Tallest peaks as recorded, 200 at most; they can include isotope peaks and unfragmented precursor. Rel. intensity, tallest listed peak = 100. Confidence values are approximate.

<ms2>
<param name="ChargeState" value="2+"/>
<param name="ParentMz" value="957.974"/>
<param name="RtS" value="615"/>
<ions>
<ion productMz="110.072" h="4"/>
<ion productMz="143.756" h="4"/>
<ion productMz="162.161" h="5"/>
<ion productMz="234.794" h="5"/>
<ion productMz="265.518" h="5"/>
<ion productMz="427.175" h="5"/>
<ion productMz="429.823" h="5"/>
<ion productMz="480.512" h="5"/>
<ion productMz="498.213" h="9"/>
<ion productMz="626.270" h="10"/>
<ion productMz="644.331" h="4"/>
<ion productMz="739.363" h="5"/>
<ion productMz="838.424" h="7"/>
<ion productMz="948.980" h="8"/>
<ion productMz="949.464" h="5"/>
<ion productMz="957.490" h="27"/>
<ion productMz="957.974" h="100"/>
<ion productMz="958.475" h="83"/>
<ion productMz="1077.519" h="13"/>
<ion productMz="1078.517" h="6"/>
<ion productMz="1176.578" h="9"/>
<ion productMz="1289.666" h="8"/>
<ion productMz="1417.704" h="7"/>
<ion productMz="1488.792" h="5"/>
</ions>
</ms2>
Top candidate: TMGHAGAIVGGSDDTAQAKK
Confidence: 90%
Could also be: n/a
Modified residues: none; Formula: C78H131N25O29S; Calculated monoisotopic mass: 1913.9265 Da; Intensity explained: 79%; Backbone bonds with an ion: 5 of 19; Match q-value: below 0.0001; Taxon: Cellulophaga lytica; Stretches of unproven order: T1-H4, G6-A7, G10-K20
Labelled peaks: 957.974: p^2+ | 958.475: p^2+ 13C | 1077.519: y11 | 626.270: b7 | 498.213: b5 | 1176.578: y12 | 1289.666: y13 | 1417.704: y15 | 838.424: b9 | 1078.517: y11 13C | 739.363: b8 | 427.175: b4 | 949.464: p-NH3^2+ | 110.072: imm. H

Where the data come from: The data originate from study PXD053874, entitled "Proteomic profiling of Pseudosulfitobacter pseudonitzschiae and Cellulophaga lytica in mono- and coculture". The study covers Cellulophaga lytica and Pseudosulfitobacter pseudonitzschiae. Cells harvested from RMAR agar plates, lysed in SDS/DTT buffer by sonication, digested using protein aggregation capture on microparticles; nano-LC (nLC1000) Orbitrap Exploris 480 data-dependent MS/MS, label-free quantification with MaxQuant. Recorded for this sample: material: cells from agar colonies; medium: RMAR agar (1.2% agar). The protease here was trypsin. Measured on Orbitrap Exploris 480 (HCD).